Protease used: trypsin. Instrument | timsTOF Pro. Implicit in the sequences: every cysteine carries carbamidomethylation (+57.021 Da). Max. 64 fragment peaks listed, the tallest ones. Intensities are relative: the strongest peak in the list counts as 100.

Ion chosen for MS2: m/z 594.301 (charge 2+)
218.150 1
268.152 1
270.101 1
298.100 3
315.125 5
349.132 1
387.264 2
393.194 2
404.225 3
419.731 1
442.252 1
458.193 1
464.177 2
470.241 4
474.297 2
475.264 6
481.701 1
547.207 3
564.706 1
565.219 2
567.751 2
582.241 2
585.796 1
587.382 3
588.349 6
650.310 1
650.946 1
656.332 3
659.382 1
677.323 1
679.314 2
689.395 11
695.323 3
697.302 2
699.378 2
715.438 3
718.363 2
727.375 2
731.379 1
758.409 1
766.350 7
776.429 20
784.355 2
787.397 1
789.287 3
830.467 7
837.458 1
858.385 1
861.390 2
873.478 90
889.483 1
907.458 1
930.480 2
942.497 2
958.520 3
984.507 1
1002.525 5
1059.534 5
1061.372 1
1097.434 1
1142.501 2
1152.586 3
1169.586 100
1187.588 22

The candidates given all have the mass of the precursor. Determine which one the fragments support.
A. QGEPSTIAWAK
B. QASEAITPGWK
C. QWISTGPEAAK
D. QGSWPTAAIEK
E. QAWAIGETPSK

A, QGEPSTIAWAK. Matched ions (b and y): 10 for A, 1 for B, 3 for C, 2 for D and 2 for E.

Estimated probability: 99%
Fragment assignments: 218.150 -> y2+, 298.100 -> b3-NH3+, 315.125 -> b3+, 404.225 -> y3+, 475.264 -> y4+, 582.241 -> b6-H2O+, 585.796 -> precursor-NH3++, 588.349 -> y5+, 689.395 -> y6+, 695.323 -> b7-H2O+, 758.409 -> y7-H2O+, 776.429 -> y7+, 873.478 -> y8+, 984.507 -> y9-H2O+, 1002.525 -> y9+, 1059.534 -> y10+